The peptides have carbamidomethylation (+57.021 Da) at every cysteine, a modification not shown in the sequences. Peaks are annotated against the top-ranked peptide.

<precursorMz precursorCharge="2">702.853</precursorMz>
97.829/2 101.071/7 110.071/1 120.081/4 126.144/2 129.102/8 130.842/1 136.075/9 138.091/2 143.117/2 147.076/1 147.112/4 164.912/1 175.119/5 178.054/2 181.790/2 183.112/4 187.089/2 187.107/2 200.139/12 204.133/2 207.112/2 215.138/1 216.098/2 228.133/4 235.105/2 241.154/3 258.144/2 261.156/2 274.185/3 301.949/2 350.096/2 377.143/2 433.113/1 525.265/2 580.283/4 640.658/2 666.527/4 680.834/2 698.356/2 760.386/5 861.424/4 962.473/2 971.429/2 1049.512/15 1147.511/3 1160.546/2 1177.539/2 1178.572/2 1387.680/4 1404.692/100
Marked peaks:
parent: 1404.692
y9: 1049.512
a2: 200.139
imm(Q): 101.071
y1: 175.119
y6: 760.386
b2: 228.133
y10-H2O^2: 580.283
y7: 861.424
y2: 274.185
y10-NH3: 1160.546
y8: 962.473
y9^2: 525.265
Leading candidate: NLQSTTIT(fo)DEVR (confidence 80%)
Neutral mass: 1403.691 Da

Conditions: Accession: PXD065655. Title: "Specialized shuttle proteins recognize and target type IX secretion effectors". The sample derives from Flavobacterium johnsoniae. Experimental condition: strain: CJ1827 (streptomycin-resistant derivative of ATCC 17061); material: cell lysate; medium: Casitone Yeast Extract (CYE); extract: anti-GFP co-immunoprecipitation after DSSO cross-linking. The peptides result from digestion with trypsin. The spectra were recorded on Q Exactive Plus. The peak lists were processed by MaxQuant, which moves fragments of known charge to their 1+ m/z.